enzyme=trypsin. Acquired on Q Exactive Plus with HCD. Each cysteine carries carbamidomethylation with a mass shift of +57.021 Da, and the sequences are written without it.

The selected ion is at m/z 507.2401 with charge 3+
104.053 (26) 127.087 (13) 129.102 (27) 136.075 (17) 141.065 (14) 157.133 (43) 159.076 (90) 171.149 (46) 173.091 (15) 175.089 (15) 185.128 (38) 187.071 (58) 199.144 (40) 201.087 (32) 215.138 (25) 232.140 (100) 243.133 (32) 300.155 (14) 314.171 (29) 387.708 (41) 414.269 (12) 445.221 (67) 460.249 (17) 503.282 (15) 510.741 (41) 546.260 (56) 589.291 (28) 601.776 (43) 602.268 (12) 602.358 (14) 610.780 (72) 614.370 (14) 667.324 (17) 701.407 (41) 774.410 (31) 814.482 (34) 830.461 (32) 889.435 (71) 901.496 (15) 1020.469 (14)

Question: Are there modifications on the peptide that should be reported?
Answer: Yes. To be listed: deamidation on N7.

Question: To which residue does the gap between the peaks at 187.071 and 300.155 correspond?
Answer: It works out to 113.084, which fits leucine or isoleucine (L/I) (residue mass 113.084).

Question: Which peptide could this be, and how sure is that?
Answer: DAIEAMN[+0.9840]GKELDGR (99%)

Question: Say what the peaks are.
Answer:
- y2+, 232.140
- a2+, 159.076
- y11++, 610.780
- y8+, 889.435
- y8++, 445.221
- b2+, 187.071
- y10++, 546.260
- internal AI-CO, 157.133
- y11-H2O++, 601.776
- y9++, 510.741
- y7++, 387.708
- internal AI, 185.128
- internal EA, 201.087
- internal IE, 243.133
- y7+, 774.410
- internal AIE, 314.171
- y5+, 589.291
- immonium M, 104.053
- internal IE-CO, 215.138
- y12++, 667.324
- y4+, 460.249
- internal EA-CO, 173.091
- y9+, 1020.469
- b3+, 300.155
- y11-NH3++, 602.268

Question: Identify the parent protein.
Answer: RRM domain-containing protein (AXG93_2227s1080, A0A176W0Y2), residues 137 to 150; it is shared, with other genes numbering 1.